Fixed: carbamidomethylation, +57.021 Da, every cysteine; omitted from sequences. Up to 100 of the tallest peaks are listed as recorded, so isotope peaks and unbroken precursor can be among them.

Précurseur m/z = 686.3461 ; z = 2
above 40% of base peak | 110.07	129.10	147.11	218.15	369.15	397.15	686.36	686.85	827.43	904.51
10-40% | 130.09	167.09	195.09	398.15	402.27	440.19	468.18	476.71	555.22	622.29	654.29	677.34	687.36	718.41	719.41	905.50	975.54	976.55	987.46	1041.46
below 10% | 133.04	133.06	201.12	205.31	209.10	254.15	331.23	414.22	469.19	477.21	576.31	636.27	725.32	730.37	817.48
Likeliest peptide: SDGHASVASSAALAK, 0.99
Mods: none
Error: -1.0 ppm
Bonds covered: 9 of 14
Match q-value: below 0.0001
Organism: Caulobacter vibrioides
Explained peaks:
y1 147.11
y2 218.15
y3 331.23
y4 402.27
y8 718.41
y9 817.48
y10 904.51
y11 975.54
b4 397.15
b5 468.18
b6 555.22
b7 654.29
b8 725.32
b12 1041.46
y1-H2O 129.10
y1-NH3 130.09
y2-NH3 201.12
y13-H2O^2 576.31
b7-H2O 636.27
b11-H2O^2 476.71
a4 369.15
a5 440.19
p-H2O^2 677.34
int(GH-CO) 167.09
int(GH) 195.09
int(HA) 209.10
immonium H 110.07
b4 isotope 398.15
b5 isotope 469.19
b11-H2O^2 isotope 477.21
y8 isotope 719.41
y11 isotope 976.55

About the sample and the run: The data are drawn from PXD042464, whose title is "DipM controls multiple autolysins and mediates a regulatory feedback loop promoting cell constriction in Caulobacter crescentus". Biological source: Caulobacter vibrioides. Conditions of this sample: strain: NA1000 derivative; material: cells; extract: anti-FLAG co-immunoprecipitation after formaldehyde crosslinking. The protease used was trypsin. Precursors were fragmented using HCD; instrument: Q Exactive Plus.